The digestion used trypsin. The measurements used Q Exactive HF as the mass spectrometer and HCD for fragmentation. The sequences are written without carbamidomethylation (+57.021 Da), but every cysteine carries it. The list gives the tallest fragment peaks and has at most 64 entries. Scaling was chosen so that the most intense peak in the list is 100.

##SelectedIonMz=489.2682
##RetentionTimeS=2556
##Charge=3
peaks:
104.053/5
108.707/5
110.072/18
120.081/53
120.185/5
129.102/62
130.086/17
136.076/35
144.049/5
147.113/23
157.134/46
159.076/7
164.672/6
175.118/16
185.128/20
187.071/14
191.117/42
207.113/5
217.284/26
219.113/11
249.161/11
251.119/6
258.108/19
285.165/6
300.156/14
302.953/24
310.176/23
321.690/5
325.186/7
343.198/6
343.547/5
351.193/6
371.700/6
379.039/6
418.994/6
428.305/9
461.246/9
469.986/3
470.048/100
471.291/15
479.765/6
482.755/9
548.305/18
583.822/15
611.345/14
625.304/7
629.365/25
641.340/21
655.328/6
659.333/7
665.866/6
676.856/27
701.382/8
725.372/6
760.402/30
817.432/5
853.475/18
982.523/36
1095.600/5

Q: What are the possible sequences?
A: IADAIENKTTVYK
Assignment confidence: 0.99

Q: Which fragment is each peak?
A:
m/z 129.102: y1-H2O
m/z 130.086: y1-NH3
m/z 136.076: imm(Y)
m/z 147.113: y1
m/z 157.134: a2
m/z 185.128: b2
m/z 258.108: int ADA
m/z 300.156: b3
m/z 310.176: y2
m/z 482.755: y8-H2O^2+
m/z 548.305: y9^2+
m/z 583.822: y10^2+
m/z 611.345: y5
m/z 641.340: y11^2+
m/z 676.856: y12^2+
m/z 853.475: y7
m/z 982.523: y8
m/z 1095.600: y9